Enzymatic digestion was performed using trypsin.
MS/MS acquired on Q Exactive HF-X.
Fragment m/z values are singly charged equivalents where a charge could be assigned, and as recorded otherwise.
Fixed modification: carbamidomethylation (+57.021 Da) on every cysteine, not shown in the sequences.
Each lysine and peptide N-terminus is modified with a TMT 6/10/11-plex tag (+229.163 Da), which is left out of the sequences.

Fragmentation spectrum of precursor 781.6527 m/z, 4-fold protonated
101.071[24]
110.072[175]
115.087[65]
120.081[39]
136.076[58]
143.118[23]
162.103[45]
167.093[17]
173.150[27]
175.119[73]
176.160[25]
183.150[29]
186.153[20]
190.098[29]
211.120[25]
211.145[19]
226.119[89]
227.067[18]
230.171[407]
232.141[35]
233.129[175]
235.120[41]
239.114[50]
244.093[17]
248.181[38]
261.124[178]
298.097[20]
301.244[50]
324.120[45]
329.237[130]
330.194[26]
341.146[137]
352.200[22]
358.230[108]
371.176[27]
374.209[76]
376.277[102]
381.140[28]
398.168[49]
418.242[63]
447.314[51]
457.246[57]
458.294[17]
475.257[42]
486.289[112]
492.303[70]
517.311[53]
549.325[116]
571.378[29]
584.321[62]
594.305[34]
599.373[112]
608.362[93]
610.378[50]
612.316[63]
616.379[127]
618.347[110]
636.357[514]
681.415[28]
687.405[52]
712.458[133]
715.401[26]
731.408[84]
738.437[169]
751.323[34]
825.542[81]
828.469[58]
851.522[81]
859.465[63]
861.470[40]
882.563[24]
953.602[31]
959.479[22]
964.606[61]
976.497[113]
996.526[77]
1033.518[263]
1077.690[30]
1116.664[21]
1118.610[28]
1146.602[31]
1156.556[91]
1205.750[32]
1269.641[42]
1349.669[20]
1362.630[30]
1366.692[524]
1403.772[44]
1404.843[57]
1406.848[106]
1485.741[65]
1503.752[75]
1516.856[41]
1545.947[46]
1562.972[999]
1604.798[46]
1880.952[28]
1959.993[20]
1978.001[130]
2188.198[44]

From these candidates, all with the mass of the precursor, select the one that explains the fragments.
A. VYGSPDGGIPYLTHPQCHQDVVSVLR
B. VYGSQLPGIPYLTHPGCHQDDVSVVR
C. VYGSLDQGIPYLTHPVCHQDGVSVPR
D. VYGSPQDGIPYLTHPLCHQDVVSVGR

Option D.

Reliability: 99%
Marked peaks: imm(Q) = 101.071 | imm(H) = 110.072 | imm(Y) = 136.076 | y1 = 175.119 | internal IP-28 = 183.150 | internal TH-28 = 211.120 | internal IP = 211.145 | internal PQ = 226.119 | cleaved tag = 230.171 | y2 = 232.141 | internal PY-28 = 233.129 | internal HP = 235.120 | internal TH = 239.114 | internal QD = 244.093 | internal PY = 261.124 | internal CH = 298.097 | a1 = 301.244 | b1 = 329.237 | internal PQD = 341.146 | internal LTH = 352.200 | internal PLC = 371.176 | internal IPY = 374.209 | internal PQDG = 398.168 | y4 = 418.242 | internal PYLT = 475.257 | b2 = 492.303 | y5 = 517.311 | b3 = 549.325 | a4 = 608.362 | internal PYLTH = 612.316 | y6 = 616.379 | b4-18 = 618.347 | b4 = 636.357 | b5-18 = 715.401 | y7 = 731.408 | internal PLCHQD = 751.323 | y8 = 859.465 | b6 = 861.470 | b7 = 976.497 | y9 = 996.526 | b8 = 1033.518 | a9 = 1118.610 | b9 = 1146.602 | y10 = 1156.556 | y11 = 1269.641 | y12-17 = 1349.669 | y12 = 1366.692 | y13-18 = 1485.741 | y13 = 1503.752 | y14 = 1604.798 | y16 = 1880.952 | y17-18 = 1959.993 | y17 = 1978.001